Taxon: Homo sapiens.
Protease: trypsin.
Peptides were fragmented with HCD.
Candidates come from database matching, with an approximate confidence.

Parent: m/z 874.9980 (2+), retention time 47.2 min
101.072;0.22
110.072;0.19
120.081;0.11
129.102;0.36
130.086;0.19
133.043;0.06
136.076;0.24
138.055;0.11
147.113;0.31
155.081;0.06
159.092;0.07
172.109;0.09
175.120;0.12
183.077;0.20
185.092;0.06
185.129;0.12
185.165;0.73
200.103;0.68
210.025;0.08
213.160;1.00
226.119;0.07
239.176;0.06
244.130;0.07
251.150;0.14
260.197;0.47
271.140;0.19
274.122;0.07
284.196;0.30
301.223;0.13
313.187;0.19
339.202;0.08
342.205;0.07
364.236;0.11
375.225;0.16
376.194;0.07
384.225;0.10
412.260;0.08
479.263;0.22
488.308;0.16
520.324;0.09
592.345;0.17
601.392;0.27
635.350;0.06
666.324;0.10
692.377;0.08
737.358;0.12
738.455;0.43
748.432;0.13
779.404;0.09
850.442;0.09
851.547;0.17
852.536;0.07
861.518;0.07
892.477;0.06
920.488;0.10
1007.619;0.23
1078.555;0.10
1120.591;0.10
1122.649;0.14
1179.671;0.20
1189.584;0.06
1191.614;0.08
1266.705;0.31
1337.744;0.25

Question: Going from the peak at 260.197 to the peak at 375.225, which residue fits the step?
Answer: Gap: 115.028 | Match: aspartate (D) | Residue mass: 115.027

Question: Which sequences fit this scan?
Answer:
1) VLAQASGN(deam)GVIHLLDLK: firm, 99%

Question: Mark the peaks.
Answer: 101.072 immonium Q, 110.072 immonium H, 129.102 y1-18, 130.086 y1-17, 147.113 y1, 172.109 int(AQ-28), 185.129 int(LA), 185.165 a2, 200.103 int(AQ), 213.160 b2, 251.150 int(IH), 260.197 y2, 271.140 int(AQA), 284.196 b3, 313.187 int(LAQ), 342.205 int(LLD), 364.236 int(IHL), 375.225 y3, 384.225 int(LAQA), 412.260 b4, 479.263 int(HLLD), 488.308 y4, 601.392 y5, 738.455 y6, 1007.619 y9, 1122.649 y10, 1179.671 y11, 1266.705 y12, 1337.744 y13

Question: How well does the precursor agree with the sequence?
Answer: The calculated m/z equals 874.9989; accordingly, the error equals -1.0 ppm.